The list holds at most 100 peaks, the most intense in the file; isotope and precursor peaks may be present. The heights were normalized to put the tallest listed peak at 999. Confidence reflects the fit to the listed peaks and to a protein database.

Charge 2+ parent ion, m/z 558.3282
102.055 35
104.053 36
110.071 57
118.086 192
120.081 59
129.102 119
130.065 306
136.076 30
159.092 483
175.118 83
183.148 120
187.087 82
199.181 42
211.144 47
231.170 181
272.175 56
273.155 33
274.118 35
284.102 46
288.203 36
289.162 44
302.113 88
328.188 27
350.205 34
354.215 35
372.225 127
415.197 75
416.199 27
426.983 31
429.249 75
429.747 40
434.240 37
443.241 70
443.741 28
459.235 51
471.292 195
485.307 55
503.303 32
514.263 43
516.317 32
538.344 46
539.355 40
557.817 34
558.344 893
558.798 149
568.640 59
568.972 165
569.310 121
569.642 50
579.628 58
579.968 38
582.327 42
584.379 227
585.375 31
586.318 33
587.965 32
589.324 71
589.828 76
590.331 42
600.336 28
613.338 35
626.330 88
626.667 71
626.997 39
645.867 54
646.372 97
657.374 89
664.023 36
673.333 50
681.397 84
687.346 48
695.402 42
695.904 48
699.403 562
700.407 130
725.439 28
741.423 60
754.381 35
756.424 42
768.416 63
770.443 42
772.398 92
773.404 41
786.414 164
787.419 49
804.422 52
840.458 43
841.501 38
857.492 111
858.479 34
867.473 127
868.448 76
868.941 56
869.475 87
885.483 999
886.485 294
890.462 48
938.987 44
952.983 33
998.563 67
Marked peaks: y1 +V = 118.086, y2 +I = 231.170, b3 +SGK = 273.155, b4 +V = 372.225, b5 +V = 471.292, b6 +L = 584.379, b7 +D = 699.403, b7 2+ = 350.205, b8 +W = 885.483, b8 2+ = 443.241, b9 +I = 998.563, y4-H2O = 514.263, b4-H2O = 354.215, b7-H2O = 681.397, b8-H2O = 867.473, b8-NH3 = 868.448, b8-H2O 2+ = 434.240, a8 = 857.492, internal DW-CO = 274.118, internal DW = 302.113, internal VLD = 328.188, internal LDW = 415.197, W immonium = 159.092, internal LDW 13C = 416.199, b8 2+ 13C = 443.741, b7 13C = 700.407, b8 13C = 886.485
Sequence: SGKVVLDWIV [near certain, 99%]
Molecular formula: C53H86N12O14
Precursor mass error: +2.9 ppm
Explained intensity: 45%
Bonds covered: 7 of 9
From protein: L-threonine 3-dehydrogenase (tdh, B2UMC7)
Location: 336-345
Neutral mass: 1114.642 Da
Order not fixed by the main ion series: S1-K3

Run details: This one is from Akkermansia muciniphila ATCC BAA-835. Proteins were digested with trypsin. Fragmentation by HCD; spectra measured on Orbitrap Exploris 480.